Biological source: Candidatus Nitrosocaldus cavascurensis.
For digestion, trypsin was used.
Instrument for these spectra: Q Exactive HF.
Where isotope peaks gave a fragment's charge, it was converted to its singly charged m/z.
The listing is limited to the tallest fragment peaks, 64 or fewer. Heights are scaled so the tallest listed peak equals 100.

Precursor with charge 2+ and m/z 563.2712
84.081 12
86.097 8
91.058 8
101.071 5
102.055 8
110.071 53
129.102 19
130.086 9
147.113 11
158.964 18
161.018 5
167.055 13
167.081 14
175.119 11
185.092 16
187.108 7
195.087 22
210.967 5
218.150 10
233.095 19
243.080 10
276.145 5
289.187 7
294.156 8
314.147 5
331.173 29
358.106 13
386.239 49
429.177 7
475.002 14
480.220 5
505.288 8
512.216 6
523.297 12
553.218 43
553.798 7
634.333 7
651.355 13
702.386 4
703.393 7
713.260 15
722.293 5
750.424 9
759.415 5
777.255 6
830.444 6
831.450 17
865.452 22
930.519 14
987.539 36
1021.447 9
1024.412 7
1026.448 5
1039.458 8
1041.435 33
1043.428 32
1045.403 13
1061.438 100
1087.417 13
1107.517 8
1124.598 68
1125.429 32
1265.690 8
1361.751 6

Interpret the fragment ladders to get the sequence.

The precursor has m/z 563.2712 and charge 2+, which gives a neutral mass of 1124.528 Da.

Take water plus a proton (19.018) as the start and read the y series from the C-terminus:
y1 147.113: +128.095 = K
y2 218.150: +71.037 = A
y3 289.187: +71.037 = A
y4 386.239: +97.052 = P
y5 523.297: +137.058 = H
y6 651.355: +128.058 = Q
y7 750.424: +99.069 = V
y8 865.452: +115.028 = D
What remains between the final y ion and the whole peptide (MH+)? 260.08 = a gap consistent with E + M

Together the steps give [gap 260.08]DVQHPAAK, with each open stretch written as its mass.

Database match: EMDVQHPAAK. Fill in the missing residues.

Gap 260.08 -> EM (260.083)
The peptide's calculated mass is 1124.528 Da.

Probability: 99%
What each peak is: 84.081 (imm. K-NH3), 101.071 (imm. Q), 102.055 (a1), 110.071 (imm. H), 129.102 (y1-H2O), 130.086 (y1-NH3), 147.113 (y1), 218.150 (y2), 233.095 (a2), 243.080 (b2-H2O), 289.187 (y3), 358.106 (b3-H2O), 386.239 (y4), 480.220 (DVQH internal), 523.297 (y5), 634.333 (y6-NH3), 651.355 (y6), 722.293 (b6-H2O), 750.424 (y7), 865.452 (y8)